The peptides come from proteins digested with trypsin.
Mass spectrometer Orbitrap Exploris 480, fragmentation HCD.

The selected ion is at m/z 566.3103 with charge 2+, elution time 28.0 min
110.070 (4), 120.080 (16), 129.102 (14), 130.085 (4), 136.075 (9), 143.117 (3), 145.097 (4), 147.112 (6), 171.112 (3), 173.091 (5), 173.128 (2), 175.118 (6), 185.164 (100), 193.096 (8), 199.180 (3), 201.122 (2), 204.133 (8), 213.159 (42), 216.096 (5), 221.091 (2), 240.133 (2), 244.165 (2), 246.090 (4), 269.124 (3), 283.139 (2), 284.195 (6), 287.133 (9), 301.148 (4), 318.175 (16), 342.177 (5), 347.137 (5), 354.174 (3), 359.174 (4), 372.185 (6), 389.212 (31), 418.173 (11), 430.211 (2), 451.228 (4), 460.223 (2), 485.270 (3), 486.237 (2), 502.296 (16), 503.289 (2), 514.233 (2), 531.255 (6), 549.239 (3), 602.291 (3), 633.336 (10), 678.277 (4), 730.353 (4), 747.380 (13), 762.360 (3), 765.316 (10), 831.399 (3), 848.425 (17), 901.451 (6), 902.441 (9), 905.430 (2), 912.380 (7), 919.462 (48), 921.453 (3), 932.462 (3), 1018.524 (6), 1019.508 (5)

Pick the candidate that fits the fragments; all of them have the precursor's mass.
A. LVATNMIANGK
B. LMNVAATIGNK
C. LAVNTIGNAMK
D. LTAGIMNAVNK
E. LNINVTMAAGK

A fits best.

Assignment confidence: confident, 99%
Labelled peaks: 129.102 is y1-H2O | 130.085 is y1-NH3 | 143.117 is int(VA-CO) | 145.097 is int(AT-CO) | 147.112 is y1 | 171.112 is int(VA) | 173.091 is int(AT) | 185.164 is a2 | 204.133 is y2 | 213.159 is b2 | 216.096 is int(TN) | 246.090 is int(NM) | 269.124 is int(ATN-H2O) | 284.195 is b3 | 287.133 is int(ATN) | 301.148 is y3-NH3 | 318.175 is y3 | 347.137 is int(TNM) | 359.174 is int(NMI) | 372.185 is y4-NH3 | 389.212 is y4 | 418.173 is int(ATNM) | 430.211 is int(NMIA) | 451.228 is y9-H2O++ | 460.223 is int(TNMI) | 485.270 is y5-NH3 | 502.296 is y5 | 633.336 is y6 | 730.353 is y7-NH3 | 747.380 is y7 | 831.399 is y8-NH3 | 848.425 is y8 | 901.451 is y9-H2O | 902.441 is y9-NH3 | 919.462 is y9 | 1018.524 is y10